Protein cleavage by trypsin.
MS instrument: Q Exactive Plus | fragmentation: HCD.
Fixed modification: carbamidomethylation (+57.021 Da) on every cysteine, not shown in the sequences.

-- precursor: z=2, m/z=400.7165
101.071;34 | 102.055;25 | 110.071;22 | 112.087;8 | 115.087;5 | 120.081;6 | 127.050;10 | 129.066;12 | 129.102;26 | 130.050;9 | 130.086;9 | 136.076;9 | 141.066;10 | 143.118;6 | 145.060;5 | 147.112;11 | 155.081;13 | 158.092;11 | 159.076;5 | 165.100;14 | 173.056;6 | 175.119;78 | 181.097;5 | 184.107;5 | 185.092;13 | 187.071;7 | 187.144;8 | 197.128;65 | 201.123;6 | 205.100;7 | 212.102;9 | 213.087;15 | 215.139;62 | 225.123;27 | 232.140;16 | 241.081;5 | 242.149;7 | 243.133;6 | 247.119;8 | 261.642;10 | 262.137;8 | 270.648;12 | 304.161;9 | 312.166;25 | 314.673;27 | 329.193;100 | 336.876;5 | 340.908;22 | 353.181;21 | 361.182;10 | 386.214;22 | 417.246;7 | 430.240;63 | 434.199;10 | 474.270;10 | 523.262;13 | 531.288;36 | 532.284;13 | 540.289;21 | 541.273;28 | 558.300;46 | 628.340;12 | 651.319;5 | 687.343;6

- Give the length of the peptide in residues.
  Peptide length = 7 residues.

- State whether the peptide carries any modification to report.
  None.

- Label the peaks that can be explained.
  {"175.119": "y1", "232.140": "y2", "329.193": "y3", "430.240": "y4", "558.300": "y5", "243.133": "b2", "158.092": "y1-NH3", "312.166": "y3-NH3", "540.289": "y5-H2O", "541.273": "y5-NH3", "270.648": "y5-H2O²⁺", "225.123": "b2-H2O", "353.181": "b3-H2O", "102.055": "a1", "215.139": "a2", "155.081": "internal PG", "242.149": "internal LQ", "101.071": "immonium Q", "112.087": "immonium R-NH3"}

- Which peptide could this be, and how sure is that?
  ELQTPGR
How sure: 0.99
Not ruled out: none

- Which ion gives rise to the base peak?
  It is y3 at m/z 329.193: the last 3 residues (PGR), charge 1+.